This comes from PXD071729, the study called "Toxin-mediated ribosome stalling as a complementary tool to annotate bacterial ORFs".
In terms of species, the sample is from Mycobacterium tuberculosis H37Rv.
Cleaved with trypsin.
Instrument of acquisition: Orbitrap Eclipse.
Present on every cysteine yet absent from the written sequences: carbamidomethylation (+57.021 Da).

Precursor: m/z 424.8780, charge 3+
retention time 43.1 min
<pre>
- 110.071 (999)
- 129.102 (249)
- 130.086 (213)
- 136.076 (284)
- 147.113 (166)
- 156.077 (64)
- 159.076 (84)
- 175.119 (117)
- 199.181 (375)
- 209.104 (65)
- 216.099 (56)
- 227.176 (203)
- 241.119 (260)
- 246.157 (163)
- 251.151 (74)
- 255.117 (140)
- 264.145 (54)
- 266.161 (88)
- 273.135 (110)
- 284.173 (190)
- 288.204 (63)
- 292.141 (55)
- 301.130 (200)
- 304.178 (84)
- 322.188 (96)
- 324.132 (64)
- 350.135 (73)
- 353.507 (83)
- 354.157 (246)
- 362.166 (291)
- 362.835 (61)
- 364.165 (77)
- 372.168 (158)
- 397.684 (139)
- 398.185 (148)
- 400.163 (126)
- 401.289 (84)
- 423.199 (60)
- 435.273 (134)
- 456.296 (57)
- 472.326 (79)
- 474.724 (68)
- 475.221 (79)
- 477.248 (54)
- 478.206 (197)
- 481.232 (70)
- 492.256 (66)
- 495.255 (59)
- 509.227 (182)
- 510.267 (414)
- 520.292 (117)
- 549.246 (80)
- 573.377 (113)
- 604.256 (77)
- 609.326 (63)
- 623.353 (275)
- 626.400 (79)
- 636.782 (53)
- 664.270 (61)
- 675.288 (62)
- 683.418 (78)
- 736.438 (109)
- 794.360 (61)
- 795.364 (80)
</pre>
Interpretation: HIAIVACM(ox)DAR (confidence 99%)
PTMs: oxidation on M8
Elemental formula: C52H89N17O16S2
Precursor mass error: +0.6 ppm
Share of listed intensity explained: 20%
Bonds covered: 5 of 10
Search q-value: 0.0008
Order taken from the database: H1-I2, V5-D9
Peak annotations: 110.07: Imm-H; 175.12: y1; 246.16: y2; 251.15: b2; 304.18: b3-H2O; 322.19: b3; 435.27: b4; 604.26: y5-CH4SO; 675.29: y6-CH4SO
Probable co-eluting peptide: HYAHVDAPGHADYIK, charge 4, m/z 424.21; its peaks: 147.11: y1; 301.13: b2; 372.17: b3; 509.23: b4; 609.33: y5; 794.36: b7